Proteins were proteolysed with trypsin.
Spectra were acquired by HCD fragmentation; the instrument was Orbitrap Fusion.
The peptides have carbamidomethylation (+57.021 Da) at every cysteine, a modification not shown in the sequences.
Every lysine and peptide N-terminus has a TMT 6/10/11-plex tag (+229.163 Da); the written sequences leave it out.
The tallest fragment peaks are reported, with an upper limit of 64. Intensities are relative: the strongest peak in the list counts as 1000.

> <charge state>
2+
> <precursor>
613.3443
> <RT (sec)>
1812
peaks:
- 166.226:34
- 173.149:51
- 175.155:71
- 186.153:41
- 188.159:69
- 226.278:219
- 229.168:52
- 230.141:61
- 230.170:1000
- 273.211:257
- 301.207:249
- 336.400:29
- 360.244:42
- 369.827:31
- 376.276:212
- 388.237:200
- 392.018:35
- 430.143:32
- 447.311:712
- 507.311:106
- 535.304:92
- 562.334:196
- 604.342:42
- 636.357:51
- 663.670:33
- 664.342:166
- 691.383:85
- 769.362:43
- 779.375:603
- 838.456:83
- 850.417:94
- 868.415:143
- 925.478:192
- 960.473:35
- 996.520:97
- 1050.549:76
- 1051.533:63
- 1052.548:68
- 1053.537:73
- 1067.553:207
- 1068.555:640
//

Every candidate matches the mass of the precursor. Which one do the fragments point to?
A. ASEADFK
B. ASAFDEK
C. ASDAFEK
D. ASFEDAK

Result: D, ASFEDAK.

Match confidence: 99%
Peaks accounted for:
- 230.170: tag ion
- 273.211: a_1
- 301.207: b_1
- 360.244: a_2
- 376.276: y_1
- 388.237: b_2
- 447.311: y_2
- 507.311: a_3
- 535.304: b_3
- 562.334: y_3
- 604.342: p-H2O^2
- 636.357: a_4
- 664.342: b_4
- 691.383: y_4
- 779.375: b_5
- 838.456: y_5
- 850.417: b_6
- 925.478: y_6